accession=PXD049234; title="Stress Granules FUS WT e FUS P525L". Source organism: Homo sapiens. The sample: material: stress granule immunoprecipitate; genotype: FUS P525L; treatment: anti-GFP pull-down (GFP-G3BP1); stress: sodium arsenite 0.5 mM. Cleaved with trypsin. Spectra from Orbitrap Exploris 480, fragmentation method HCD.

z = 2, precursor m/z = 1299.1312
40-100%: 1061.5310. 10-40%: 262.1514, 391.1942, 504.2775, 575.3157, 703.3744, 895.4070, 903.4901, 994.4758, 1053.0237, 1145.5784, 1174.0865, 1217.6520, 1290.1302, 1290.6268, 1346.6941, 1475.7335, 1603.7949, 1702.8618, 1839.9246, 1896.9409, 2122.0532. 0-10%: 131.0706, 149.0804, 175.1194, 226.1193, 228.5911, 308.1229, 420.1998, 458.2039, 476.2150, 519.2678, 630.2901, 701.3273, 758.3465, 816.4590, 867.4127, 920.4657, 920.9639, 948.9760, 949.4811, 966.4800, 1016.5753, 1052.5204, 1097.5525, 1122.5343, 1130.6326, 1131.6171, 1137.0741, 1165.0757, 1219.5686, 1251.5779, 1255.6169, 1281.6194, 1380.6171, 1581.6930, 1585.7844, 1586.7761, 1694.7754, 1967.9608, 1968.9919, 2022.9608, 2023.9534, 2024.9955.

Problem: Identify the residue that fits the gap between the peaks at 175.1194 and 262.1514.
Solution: Taking the difference yields 87.0320, in agreement with serine (S), residue mass 87.0320.

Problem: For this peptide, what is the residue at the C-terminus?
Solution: Arginine, symbol R.

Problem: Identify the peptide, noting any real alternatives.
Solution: SYGPAPGAGHVQEESNLSLQALESR, probability 99%

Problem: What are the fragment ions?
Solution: y1 (175.1194) | internal GPA (226.1193) | y2 (262.1514) | b3 (308.1229) | y3 (391.1942) | internal PGAGH (420.1998) | b5-H2O (458.2039) | b5 (476.2150) | y4 (504.2775) | internal PGAGHV (519.2678) | y5 (575.3157) | b7 (630.2901) | b8 (701.3273) | y6 (703.3744) | b9 (758.3465) | y7 (816.4590) | a10 (867.4127) | b10 (895.4070) | y8 (903.4901) | y16++ (920.4657) | y16++ isotope (920.9639) | y17++ (948.9760) | y17++ isotope (949.4811) | a11 (966.4800) | b11 (994.4758) | y9 (1016.5753) | y20-H2O++ (1052.5204) | y20-NH3++ (1053.0237) | y20++ (1061.5310) | b12 (1122.5343) | y22++ (1145.5784) | y23-H2O++ (1165.0757) | y23++ (1174.0865) | y11 (1217.6520) | b13 (1251.5779) | y24++ (1255.6169) | precursor-H2O++ (1290.1302) | precursor-NH3++ (1290.6268) | y12 (1346.6941) | b14 (1380.6171) | y13 (1475.7335) | b16 (1581.6930) | y14-H2O (1585.7844) | y14-NH3 (1586.7761) | y14 (1603.7949) | b17 (1694.7754) | y15 (1702.8618) | y16 (1839.9246) | y17 (1896.9409) | b20 (2022.9608) | b20 isotope (2023.9534) | y19 (2024.9955) | y20 (2122.0532)

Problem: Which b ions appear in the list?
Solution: b3, b5, b7, b8, b9, b10, b11, b12, b13, b14, b16, b17 and b20.

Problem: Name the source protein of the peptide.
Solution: Aminoacyl tRNA synthase complex-interacting multifunctional protein 2 (AIMP2, Q13155), residues 34 to 58.

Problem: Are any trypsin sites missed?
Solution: Zero missed sites.